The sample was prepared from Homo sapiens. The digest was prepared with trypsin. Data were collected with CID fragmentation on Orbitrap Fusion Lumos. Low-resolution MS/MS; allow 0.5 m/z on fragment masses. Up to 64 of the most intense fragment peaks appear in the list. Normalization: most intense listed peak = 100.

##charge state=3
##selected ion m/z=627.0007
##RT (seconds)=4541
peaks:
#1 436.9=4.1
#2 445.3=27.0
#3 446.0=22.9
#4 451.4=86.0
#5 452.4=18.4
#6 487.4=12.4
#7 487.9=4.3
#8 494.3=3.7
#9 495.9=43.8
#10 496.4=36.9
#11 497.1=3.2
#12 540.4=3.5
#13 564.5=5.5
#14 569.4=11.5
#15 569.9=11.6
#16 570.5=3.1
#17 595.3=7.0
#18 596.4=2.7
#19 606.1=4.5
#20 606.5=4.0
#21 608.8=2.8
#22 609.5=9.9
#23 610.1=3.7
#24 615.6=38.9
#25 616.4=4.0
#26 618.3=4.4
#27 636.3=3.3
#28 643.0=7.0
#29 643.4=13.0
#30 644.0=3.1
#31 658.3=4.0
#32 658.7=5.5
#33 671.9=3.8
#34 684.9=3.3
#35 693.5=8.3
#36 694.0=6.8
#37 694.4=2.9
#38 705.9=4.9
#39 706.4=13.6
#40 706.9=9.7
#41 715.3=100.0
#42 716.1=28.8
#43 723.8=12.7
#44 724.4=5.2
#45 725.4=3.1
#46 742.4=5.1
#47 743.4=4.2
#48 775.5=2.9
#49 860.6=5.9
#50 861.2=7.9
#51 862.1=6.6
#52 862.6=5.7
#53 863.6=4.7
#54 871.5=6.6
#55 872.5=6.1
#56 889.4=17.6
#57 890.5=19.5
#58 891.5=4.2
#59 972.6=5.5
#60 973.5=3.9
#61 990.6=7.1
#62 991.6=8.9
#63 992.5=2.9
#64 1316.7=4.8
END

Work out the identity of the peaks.
y1+ +K[TMTpro] = 451.4 | y2+ +I = 564.5 | y7++ = 569.4 | y8++ +F = 643.0 | y9++ +T = 693.5 | y12++ +TAY = 861.2 | b5+ = 494.3 | b6+ +T = 595.3 | b7+ +F = 742.4 | b9++ +FT = 495.9 | b12++ +PNN = 658.3 | b13++ +I = 715.3 | b7-H2O+ = 724.4 | b13-H2O++ = 705.9 | b8++ or y5++ = 445.3 | y1+ isotope = 452.4 | b6+ isotope = 596.4 | b7-H2O+ isotope = 725.4

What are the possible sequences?
TGTAYTFFTPNNIK[TMTpro]
Chance of being right: 99%
Other possibilities: none